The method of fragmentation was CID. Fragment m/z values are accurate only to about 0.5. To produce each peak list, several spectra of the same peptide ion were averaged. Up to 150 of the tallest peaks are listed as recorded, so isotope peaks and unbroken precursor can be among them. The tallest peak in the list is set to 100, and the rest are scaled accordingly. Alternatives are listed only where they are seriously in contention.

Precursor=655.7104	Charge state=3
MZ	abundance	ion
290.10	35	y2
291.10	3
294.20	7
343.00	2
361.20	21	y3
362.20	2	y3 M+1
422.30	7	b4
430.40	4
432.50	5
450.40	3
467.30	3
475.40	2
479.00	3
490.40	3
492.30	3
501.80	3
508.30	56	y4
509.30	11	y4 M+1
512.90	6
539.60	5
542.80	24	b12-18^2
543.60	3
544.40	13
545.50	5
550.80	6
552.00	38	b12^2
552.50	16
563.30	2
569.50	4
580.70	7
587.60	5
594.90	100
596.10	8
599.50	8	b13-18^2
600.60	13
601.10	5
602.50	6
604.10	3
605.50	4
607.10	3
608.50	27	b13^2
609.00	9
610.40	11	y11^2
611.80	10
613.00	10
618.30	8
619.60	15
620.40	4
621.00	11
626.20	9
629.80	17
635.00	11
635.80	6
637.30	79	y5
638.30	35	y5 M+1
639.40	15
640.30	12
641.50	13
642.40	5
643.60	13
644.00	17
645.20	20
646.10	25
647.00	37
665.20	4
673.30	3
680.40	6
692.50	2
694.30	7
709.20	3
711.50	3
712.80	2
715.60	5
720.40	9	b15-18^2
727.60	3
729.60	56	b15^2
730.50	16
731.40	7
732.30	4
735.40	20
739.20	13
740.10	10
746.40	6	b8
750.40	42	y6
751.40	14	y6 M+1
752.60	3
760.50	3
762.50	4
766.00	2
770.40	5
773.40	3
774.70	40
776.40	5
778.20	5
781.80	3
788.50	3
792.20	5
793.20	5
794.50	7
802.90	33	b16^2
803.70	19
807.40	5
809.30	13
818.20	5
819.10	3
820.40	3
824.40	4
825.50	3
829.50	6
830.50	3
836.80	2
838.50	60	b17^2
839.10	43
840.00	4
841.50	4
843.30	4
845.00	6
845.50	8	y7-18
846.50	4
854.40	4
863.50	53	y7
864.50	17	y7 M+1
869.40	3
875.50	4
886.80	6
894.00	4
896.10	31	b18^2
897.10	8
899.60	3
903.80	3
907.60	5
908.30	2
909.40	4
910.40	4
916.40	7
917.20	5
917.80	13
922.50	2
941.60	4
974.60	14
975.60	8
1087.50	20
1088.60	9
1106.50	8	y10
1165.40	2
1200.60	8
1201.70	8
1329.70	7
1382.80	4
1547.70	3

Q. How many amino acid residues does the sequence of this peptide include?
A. The peptide is 19 residues long.

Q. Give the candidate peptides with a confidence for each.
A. KPPVPGAVIGSVILEFADR
Confidence: 0.99

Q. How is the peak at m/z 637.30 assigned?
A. m/z 637.30 corresponds to y5, i.e. the last 5 residues (EFADR), charge 1+.

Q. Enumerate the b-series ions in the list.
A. b4, b8, b12, b13, b15, b16, b17 and b18.

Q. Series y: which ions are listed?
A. y2, y3, y4, y5, y6, y7, y10 and y11.